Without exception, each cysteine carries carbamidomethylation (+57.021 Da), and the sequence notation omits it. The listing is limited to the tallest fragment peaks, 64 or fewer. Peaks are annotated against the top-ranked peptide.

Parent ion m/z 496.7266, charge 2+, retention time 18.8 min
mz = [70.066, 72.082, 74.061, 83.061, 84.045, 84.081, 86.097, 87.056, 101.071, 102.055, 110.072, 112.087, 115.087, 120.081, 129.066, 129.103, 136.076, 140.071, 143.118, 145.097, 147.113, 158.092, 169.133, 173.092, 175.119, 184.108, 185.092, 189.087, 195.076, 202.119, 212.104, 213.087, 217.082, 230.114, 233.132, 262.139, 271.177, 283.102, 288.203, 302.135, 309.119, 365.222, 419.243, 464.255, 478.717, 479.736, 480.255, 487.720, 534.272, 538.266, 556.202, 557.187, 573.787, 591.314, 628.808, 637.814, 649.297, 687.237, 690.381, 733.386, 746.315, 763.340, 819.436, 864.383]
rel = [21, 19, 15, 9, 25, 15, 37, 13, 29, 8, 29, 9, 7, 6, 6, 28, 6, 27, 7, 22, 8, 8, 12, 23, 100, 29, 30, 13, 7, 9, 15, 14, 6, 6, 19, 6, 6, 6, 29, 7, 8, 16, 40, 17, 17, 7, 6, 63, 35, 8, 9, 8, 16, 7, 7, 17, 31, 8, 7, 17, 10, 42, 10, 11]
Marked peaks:
ion	m/z
Imm-T	74.061
Imm-Q-NH3	84.045
Imm-L/I	86.097
Imm-N	87.056
a1+	101.071
Imm-R-NH3	112.087
y1-NH3+	158.092
y1+	175.119
a2+	202.119
b2-H2O+	212.104
b2-NH3+	213.087
b2+	230.114
y2-NH3+	271.177
y2+	288.203
y3+	419.243
precursor-H2O++	487.720
y4+	534.272
b5-H2O+	556.202
b5-NH3+	557.187
y5+	649.297
b6-H2O+	687.237
y6-NH3+	746.315
y6+	763.340
y7+	864.383
ID: QTNDDMIR
Conf.: confident, 99%
Chemical formula: C38H65N13O16S
Share of listed intensity explained: 52%
Observed mass: 991.439 Da

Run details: Sample from Frankia alni ACN14a. The sample: strain: ACN14a. Peptides were produced with trypsin as the protease. MS instrument: Q Exactive.